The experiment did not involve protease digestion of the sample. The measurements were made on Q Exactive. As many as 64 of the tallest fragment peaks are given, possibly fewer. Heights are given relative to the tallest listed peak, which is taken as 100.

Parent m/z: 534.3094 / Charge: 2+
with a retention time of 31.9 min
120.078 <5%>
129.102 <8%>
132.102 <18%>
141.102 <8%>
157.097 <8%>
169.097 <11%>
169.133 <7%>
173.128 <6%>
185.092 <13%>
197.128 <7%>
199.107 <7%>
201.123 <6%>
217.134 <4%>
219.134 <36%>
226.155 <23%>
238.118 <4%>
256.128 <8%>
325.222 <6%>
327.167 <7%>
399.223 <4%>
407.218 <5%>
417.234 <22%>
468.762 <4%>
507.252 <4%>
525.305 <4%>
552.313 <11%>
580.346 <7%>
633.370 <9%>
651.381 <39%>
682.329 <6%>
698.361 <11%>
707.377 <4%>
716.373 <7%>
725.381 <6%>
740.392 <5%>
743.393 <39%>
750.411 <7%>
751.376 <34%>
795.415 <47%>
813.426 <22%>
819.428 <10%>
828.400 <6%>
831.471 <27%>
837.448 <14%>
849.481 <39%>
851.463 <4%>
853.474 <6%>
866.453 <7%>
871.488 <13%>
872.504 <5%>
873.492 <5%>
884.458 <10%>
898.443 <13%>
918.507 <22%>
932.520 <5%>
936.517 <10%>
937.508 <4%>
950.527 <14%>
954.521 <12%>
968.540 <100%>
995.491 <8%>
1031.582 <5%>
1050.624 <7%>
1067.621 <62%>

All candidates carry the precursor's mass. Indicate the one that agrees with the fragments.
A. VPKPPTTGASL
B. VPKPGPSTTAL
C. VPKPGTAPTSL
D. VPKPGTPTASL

C (VPKPGTAPTSL). Match counts for b and y ions: 10 for A, 8 for B, 13 for C and 11 for D.

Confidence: 99%
Annotated peaks: {"y10+": 968.54, "b7+": 651.38, "y8+": 743.39, "b9+": 849.48, "y2+": 219.13, "b9-H2O+": 831.47, "internal PK": 226.16, "b10-H2O+": 918.51, "y4+": 417.23, "y1+": 132.10, "y10-H2O+": 950.53, "y9+": 871.49, "internal PKPGTA": 552.31, "internal AP": 169.10, "b10+": 936.52, "b7-H2O+": 633.37, "internal PGT": 256.13, "internal AP-CO": 141.10, "internal PT": 199.11, "b6+": 580.35, "internal PGTA": 327.17, "a2+": 169.13, "b2+": 197.13, "y8-H2O+": 725.38, "y2-H2O+": 201.12, "b3+": 325.22, "y9-H2O+": 853.47, "b10++": 468.76, "y4-H2O+": 399.22, "parent-H2O++": 525.31, "internal PGT-H2O": 238.12}